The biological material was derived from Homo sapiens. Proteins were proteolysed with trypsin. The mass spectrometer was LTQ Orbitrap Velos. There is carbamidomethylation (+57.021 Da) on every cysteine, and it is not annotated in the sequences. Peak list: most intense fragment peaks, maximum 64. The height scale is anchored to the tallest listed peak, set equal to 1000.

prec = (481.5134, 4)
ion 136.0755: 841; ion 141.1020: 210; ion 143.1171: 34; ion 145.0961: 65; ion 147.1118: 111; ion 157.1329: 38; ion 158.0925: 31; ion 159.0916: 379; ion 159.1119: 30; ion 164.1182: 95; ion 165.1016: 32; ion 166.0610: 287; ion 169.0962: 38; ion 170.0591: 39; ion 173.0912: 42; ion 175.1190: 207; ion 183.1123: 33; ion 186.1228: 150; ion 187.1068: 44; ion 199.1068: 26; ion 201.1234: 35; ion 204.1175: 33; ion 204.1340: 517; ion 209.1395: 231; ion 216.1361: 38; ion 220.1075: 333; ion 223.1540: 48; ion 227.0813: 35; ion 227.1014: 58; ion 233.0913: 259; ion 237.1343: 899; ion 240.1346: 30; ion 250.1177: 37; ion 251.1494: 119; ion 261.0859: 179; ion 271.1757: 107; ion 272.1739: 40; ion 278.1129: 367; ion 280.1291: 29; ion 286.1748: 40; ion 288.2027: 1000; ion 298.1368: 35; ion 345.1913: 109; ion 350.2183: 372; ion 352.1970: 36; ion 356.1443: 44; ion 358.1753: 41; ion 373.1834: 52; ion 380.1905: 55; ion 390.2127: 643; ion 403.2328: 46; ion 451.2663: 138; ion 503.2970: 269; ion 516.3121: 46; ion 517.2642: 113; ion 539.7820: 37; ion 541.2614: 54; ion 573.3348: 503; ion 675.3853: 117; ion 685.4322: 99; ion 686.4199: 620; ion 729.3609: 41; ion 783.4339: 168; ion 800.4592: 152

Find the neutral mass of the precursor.
1922.024 Da, which is the difference m/z − 1.00728 multiplied by 4.

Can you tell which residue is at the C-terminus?
R, arginine.

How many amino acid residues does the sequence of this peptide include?
16 residues long.

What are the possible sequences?
QIMRTAMKYNLGLDLR - high

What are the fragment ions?
288.20	y2
136.08	Imm-Y
686.42	y6
573.33	y5
175.12	y1
783.43	y7-NH3
800.46	y7
345.19	a3
271.18	y2-NH3
516.31	y4
403.23	y3
158.09	y1-NH3

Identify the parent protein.
Glutamate dehydrogenase 1, mitochondrial (GLUD1, P00367), residues 520 to 535.

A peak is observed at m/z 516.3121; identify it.
Ion y4 is the peak at m/z 516.3121: the last 4 residues (LDLR), charge 1+.

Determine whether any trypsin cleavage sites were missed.
Total missed: 2 (after R4 and K8).

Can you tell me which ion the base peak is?
Peak at m/z 288.2027, assigned y2: the last 2 residues (LR), charge 1+.